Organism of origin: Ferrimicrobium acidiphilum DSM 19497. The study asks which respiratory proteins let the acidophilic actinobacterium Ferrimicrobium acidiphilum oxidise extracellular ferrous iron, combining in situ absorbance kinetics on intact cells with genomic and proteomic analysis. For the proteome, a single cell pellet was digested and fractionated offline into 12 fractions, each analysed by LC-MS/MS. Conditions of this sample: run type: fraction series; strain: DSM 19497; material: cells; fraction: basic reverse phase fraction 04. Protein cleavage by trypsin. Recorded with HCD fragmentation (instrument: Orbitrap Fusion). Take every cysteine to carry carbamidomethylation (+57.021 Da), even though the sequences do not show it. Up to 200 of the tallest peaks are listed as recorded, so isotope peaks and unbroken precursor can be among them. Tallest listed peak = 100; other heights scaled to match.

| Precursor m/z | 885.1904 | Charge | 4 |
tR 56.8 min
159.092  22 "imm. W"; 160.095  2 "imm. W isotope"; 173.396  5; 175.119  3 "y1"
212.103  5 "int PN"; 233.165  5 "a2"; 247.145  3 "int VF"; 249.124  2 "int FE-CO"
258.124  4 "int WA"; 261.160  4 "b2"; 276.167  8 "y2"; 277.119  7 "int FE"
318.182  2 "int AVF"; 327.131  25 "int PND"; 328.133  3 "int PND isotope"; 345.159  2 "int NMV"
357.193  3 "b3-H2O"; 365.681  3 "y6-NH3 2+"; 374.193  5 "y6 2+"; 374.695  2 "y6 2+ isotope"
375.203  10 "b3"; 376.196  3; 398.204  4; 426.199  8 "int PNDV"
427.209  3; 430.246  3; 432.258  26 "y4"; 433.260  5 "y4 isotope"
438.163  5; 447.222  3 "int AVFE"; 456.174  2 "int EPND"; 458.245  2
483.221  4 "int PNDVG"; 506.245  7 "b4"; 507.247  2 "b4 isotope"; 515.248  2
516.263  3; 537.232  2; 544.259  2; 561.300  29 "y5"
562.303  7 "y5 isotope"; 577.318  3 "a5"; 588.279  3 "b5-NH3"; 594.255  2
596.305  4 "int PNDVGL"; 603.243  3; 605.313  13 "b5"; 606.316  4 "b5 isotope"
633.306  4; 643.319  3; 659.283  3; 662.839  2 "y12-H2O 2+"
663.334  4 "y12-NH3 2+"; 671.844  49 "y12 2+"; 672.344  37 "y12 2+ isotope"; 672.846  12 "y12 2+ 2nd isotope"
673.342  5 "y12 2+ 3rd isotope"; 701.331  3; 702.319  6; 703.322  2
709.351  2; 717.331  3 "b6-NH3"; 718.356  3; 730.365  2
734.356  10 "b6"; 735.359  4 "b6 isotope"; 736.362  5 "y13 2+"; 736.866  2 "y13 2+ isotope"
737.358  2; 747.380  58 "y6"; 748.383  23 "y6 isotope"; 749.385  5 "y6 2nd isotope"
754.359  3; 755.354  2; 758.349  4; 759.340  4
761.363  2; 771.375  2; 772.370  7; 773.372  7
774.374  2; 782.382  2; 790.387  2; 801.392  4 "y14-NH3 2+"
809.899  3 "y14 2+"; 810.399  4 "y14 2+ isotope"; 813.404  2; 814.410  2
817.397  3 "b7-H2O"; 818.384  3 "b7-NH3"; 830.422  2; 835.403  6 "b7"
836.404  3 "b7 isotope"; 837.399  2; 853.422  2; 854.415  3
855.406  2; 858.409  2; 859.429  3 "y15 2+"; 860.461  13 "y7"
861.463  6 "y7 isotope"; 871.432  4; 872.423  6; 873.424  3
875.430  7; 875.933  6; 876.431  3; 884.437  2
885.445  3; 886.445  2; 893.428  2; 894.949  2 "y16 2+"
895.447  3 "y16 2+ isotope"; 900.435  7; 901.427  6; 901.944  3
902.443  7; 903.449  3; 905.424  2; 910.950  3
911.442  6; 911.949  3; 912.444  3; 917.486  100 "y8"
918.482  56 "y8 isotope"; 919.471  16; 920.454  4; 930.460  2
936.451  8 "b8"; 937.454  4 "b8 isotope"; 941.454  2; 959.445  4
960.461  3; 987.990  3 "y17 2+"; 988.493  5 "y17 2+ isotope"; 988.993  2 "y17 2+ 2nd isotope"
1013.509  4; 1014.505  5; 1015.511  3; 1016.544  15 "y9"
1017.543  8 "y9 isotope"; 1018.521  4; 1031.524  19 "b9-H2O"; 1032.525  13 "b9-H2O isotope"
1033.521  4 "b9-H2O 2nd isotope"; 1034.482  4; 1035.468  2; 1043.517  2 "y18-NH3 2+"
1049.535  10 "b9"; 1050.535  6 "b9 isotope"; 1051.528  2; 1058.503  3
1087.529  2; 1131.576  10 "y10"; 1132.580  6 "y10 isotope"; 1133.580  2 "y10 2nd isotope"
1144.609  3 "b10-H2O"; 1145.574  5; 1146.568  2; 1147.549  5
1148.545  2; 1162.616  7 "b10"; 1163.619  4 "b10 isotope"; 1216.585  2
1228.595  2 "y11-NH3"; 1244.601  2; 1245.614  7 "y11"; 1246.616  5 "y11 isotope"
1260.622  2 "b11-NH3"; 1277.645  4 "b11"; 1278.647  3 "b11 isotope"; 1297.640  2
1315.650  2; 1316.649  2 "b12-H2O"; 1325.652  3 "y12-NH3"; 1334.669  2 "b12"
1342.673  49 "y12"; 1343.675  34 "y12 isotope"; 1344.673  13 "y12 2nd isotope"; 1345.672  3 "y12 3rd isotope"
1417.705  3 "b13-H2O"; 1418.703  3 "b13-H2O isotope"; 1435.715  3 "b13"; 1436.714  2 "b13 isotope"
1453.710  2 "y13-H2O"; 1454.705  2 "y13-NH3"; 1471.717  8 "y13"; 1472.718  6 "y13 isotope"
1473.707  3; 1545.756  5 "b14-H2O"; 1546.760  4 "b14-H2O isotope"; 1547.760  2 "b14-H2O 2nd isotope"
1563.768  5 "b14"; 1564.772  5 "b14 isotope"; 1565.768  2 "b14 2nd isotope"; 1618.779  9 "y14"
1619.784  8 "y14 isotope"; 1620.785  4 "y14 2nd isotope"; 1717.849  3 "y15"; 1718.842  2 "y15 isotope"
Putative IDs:
  LFNMVETTILDGTQWAVFEPNDVGLWEGVTR: 99%
Molecular formula: C161H241N39O49S | Calculated mass: 3536.7286 Da | Precursor mass error: +1.1 ppm | Matched intensity: 77% | Backbone bonds with an ion: 28 of 30 | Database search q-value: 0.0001